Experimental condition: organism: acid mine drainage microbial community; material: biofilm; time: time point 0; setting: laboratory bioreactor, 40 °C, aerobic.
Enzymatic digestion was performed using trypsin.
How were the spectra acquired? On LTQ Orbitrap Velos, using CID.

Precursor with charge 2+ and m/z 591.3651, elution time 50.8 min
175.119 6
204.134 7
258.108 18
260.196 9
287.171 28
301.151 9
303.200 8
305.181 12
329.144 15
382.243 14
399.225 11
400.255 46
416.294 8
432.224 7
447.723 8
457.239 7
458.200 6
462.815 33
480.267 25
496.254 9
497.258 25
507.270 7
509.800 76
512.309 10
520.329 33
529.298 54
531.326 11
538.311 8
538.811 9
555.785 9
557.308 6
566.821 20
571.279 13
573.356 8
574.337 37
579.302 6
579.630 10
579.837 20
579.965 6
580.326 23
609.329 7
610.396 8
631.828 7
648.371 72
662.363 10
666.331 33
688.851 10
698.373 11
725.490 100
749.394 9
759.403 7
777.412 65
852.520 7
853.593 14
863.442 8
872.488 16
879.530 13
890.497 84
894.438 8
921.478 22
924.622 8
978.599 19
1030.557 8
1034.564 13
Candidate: AAN(+0.98)AKPVLLVGK
Certainty: 0.99
Molecular formula: C54H96N14O15 | Calculated monoisotopic mass: 1180.7180 Da | Explained intensity: 29% | Cleavages seen: 6 of 11 | Order taken from the database: P6-L9, G11-K12
Interpreted peaks: y7 at 725.490 | b11-NH3++ at 509.800 | y10++ at 520.329 | y9++ at 462.815 | b10 at 978.599 | b3 at 258.108 | b4 at 329.144 | y8 at 853.593 | b9 at 879.530 | a4 at 301.151 | y9 at 924.622 | y3 at 303.200 | y2 at 204.134 | b5 at 457.239